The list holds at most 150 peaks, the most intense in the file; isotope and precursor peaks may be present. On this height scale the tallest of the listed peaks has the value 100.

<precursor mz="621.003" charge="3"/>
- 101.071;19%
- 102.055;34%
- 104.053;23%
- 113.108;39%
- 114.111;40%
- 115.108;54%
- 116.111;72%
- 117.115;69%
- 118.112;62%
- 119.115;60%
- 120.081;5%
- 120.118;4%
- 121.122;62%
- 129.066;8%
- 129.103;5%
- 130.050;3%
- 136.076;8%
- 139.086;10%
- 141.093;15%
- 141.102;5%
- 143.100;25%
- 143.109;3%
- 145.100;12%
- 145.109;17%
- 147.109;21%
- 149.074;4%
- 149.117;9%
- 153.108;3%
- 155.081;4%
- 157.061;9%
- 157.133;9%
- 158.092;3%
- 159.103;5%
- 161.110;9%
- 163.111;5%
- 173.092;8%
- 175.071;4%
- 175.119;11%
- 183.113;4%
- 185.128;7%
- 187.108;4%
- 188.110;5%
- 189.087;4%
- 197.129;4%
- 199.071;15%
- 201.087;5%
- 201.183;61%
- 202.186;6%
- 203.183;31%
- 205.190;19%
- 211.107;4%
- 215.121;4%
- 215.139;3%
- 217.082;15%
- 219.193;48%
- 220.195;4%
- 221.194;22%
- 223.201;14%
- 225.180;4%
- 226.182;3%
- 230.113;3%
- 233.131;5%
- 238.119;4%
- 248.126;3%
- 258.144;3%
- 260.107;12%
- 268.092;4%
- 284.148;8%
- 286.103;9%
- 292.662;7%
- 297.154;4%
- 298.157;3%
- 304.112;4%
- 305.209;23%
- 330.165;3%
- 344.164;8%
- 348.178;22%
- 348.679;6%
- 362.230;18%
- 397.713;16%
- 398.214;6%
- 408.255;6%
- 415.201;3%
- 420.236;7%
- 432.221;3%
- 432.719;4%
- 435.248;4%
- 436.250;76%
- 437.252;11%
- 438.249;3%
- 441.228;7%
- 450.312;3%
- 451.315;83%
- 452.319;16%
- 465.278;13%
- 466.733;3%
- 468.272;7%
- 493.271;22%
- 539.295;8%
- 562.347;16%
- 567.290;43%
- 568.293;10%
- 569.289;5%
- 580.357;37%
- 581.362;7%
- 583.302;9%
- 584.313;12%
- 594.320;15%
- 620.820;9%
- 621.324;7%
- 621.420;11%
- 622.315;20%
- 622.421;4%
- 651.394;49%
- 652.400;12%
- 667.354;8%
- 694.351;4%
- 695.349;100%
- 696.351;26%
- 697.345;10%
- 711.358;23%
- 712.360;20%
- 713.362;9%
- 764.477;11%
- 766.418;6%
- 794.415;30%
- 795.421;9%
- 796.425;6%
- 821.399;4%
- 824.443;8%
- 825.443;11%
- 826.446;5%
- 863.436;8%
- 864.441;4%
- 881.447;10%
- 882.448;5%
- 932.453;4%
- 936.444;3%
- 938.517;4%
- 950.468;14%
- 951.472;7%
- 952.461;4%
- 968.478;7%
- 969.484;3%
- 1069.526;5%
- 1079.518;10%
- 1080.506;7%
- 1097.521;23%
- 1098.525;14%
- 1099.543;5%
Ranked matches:
1. (itraq8)-MMQVSSELAEK(itraq8) 99%
Mods: an iTRAQ 8-plex tag on the N-terminus and an iTRAQ 8-plex tag on K11
Chemical formula: C65[13C]14H137N19[15N]2O25S2
Monoisotopic mass: 1859.9946 Da
Cleavages seen: 10 of 10
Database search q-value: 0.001
Protein match: Nucleoside diphosphate kinase (ndk, B0JHT4)
Residues: 37-47
Observed mass: 1859.987 Da
Fragment assignments: 695.35 (b3), 451.32 (y1), 436.25 (b1), 116.11 (reporter ion), 117.12 (reporter ion), 118.11 (reporter ion), 121.12 (reporter ion), 119.12 (reporter ion), 115.11 (reporter ion), 651.39 (y3), 567.29 (b2), 114.11 (reporter ion), 113.11 (reporter ion), 580.36 (y2), 102.06 (imm. E), 794.42 (b4), 696.35 (b3 M+1), 305.21 (cleaved tag), 104.05 (imm. M), 1097.52 (b7), 101.07 (imm. Q), 452.32 (y1 M+1), 562.35 (y2-H2O), 1098.53 (b7 M+1), 950.47 (b6-H2O), 652.40 (y3 M+1), 764.48 (y4), 437.25 (b1 M+1), 881.45 (b5), 1079.52 (b7-H2O), 568.29 (b2 M+1), 795.42 (b4 M+1), 286.10 (internal SSE-H2O), 863.44 (b5-H2O), 539.30 (a2), 667.35 (a3), 581.36 (y2 M+1), 951.47 (b6-H2O M+1), 968.48 (b6), 796.43 (b4 M+2), 766.42 (a4), 408.26 (a1), 1069.53 (a7), 882.45 (b5 M+1), 304.11 (internal SSE), 864.44 (b5-H2O M+1), 120.12 (reporter ion), 330.17 (internal SEL), 969.48 (b6 M+1)

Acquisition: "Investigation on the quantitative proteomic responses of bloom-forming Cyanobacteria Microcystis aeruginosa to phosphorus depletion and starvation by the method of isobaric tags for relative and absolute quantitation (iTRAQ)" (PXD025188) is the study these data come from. Sample origin: Microcystis aeruginosa. Sample details: strain: FACHB-905; material: cells; medium: BG-11 with varied phosphorus; time: 7 days; mixed conditions: phosphorus 5.4 mg/L (2 replicates), 0.054 mg/L (3 replicates), 0 mg/L (3 replicates); fraction: SCX fraction 6. Digestion protease: trypsin. How were the spectra acquired? On Q Exactive HF, using HCD.